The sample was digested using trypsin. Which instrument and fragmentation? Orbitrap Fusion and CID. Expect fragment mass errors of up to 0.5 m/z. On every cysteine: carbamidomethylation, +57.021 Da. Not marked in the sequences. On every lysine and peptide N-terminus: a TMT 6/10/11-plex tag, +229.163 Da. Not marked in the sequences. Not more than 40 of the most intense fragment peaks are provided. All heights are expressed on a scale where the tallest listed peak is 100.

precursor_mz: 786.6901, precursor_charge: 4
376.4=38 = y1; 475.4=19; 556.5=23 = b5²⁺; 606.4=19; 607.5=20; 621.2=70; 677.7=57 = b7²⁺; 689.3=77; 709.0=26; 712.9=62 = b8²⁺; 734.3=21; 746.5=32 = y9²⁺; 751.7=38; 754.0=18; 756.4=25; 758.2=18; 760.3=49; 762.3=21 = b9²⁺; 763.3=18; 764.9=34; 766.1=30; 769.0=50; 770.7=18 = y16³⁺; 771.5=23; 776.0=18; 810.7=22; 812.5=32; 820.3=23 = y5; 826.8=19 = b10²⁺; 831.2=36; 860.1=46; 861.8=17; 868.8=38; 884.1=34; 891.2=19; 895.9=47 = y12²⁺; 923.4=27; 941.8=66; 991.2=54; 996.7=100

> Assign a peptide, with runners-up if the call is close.
KTFFEELAVEDKQAGEEEK
Assignment confidence: very strong

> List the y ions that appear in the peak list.
y1, y5, y9, y12 and y16.

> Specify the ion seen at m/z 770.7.
You are looking at y16³⁺ at m/z 770.7, which corresponds to the last 16 residues (FEELAVEDKQAGEEEK), charge 3+.

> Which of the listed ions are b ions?
b5, b7, b8, b9 and b10.

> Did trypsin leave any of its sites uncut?
2: after K1 and K12.